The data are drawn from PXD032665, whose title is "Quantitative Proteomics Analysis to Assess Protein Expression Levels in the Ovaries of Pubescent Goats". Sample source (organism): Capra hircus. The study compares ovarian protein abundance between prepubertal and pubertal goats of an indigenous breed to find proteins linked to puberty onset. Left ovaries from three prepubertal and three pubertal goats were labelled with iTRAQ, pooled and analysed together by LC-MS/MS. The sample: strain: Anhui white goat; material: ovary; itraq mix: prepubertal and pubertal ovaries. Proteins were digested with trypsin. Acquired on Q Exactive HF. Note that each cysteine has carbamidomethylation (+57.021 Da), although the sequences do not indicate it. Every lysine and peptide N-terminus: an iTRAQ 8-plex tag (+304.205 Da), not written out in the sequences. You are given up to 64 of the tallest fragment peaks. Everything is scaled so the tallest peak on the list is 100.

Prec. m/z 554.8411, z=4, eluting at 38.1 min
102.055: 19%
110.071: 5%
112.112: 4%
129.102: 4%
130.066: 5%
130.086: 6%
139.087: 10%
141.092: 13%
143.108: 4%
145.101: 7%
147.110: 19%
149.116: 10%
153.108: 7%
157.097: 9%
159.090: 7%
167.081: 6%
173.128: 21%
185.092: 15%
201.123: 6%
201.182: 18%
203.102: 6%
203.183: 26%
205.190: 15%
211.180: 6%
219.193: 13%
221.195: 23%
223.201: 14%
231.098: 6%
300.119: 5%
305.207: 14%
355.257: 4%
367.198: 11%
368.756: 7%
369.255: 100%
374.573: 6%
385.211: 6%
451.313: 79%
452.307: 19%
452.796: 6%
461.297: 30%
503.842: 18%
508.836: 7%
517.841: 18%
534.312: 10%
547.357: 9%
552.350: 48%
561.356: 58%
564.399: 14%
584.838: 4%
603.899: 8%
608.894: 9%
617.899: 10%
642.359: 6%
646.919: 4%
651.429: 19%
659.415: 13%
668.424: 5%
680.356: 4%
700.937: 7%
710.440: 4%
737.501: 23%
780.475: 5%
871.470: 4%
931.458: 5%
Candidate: KPSISITTESLK
Certainty: almost certain
PTMs: only the fixed ones; Formula: C78[13C]21H174N23[15N]3O29; Calculated monoisotopic mass: 2215.3556 Da; Cleavages seen: 10 of 11; Protein: Apoptotic chromatin condensation inducer in the nucleus (ACIN1, A0A8C2R156); Protein's organism: Capra hircus; Observed mass: 2215.335 Da; Stretches of unproven order: P2-S3
Matched peaks: b1^2+ (369.26), y1 (451.31), b5^2+ (561.36), b5-H2O^2+ (552.35), b3^2+ (461.30), b1 (737.50), internal SI-CO (173.13), imm(E) (102.06), y3 (651.43), b4^2+ (517.84), internal PS (185.09), y2 (564.40), b7-H2O^2+ (659.42), b6^2+ (617.90), internal PS-CO (157.10), b6-H2O^2+ (608.89), b4-H2O^2+ (508.84), internal TT (203.10), internal PS-H2O (167.08), internal SI (201.12), b7^2+ (668.42), y4 (780.48), b8-NH3^2+ (710.44)